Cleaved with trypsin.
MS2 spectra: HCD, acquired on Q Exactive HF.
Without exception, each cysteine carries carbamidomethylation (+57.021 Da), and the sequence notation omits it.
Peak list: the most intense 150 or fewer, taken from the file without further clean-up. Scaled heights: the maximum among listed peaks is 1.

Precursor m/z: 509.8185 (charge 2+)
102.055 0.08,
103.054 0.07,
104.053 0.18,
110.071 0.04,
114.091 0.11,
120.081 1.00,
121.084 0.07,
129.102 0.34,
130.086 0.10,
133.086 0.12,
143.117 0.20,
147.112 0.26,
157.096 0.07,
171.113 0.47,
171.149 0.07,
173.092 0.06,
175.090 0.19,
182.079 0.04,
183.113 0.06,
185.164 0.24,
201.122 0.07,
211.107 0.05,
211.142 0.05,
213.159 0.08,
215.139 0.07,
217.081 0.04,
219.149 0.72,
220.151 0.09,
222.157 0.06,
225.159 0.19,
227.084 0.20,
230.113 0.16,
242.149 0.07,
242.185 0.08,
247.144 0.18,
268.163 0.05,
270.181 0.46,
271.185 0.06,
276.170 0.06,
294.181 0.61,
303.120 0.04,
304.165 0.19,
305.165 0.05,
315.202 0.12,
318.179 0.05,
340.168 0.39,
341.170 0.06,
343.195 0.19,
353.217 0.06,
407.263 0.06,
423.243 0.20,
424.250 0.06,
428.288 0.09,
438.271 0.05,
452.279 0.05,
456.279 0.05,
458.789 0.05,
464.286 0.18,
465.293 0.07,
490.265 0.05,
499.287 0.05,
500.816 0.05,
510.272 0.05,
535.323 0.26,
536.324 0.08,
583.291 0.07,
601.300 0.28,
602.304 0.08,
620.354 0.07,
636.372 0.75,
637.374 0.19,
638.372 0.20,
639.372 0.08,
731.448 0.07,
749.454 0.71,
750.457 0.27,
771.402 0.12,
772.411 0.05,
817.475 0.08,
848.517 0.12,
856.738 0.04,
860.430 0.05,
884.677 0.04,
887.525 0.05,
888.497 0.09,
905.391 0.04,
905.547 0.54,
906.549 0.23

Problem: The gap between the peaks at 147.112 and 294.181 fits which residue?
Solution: Peak-to-peak difference 147.069; matches phenylalanine (F), residue mass 147.068.

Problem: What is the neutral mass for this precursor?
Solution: The neutral mass is 1017.622 Da, from (m/z − 1.00728) × 2.

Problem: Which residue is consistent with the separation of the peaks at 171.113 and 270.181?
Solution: The difference is 99.068, which corresponds to valine (V), residue mass 99.068.

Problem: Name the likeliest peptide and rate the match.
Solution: {"LGVLTAGIFK": "99%"}

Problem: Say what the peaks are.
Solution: Imm-F (120.081), Imm-F+i (121.084), y1-18 (129.102), y1-17 (130.086), a2 (143.117), y1 (147.112), int GV (157.096), b2 (171.113), int TA (173.092), int VL-28 (185.164), int VL (213.159), int LT (215.139), int TAG (230.113), int AGI (242.149), a3 (242.185), y5^2 (268.163), b3 (270.181), b3+i (271.185), y2-18 (276.170), y2 (294.181), int GIF (318.179), int LTAG (343.195), y3 (407.263), y4 (464.286), y4+i (465.293), parent-18^2 (500.816), y5 (535.323), y5+i (536.324), y6 (636.372), y6+i (637.374), y7-18 (731.448), y7 (749.454), y7+i (750.457), y8 (848.517), y9-18 (887.525), y9 (905.547), y9+i (906.549)